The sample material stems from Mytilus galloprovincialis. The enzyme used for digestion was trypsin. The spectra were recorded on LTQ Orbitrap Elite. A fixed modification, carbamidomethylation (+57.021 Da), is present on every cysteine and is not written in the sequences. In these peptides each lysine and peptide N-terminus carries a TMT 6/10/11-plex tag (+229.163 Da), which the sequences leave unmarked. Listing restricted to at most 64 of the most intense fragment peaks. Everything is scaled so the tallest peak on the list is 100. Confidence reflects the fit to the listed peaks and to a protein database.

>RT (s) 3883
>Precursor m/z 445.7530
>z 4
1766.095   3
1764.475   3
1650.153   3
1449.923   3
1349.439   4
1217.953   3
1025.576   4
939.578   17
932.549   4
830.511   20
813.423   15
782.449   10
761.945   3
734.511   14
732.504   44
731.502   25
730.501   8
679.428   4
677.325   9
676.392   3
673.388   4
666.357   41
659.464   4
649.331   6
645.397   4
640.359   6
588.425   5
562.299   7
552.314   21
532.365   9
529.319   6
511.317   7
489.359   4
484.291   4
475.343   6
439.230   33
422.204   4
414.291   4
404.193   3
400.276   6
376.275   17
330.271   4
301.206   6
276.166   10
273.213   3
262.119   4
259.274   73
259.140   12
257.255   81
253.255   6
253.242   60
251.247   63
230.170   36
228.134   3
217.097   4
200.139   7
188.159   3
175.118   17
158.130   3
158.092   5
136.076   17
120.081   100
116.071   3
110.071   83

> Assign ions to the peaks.
y1 +R 175.12, y2 +T 276.17, y3 +Y 439.23, y4 +I 552.31, y5 +N 666.36, y6 +F 813.42, b3 +KEN 830.51, b4^2+ +H 484.29, y1-17 158.09, y2-17 259.14, y3-17 422.20, y5-17 649.33, H immonium 110.07, F immonium 120.08, Y immonium 136.08, whole tag 230.17

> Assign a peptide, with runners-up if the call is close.
KENHFNIYTR 0.99

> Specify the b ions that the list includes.
b3 and b4.

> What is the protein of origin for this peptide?
Filamin (MGAL_10B076693, A0A8B6H907), residues 469 to 478.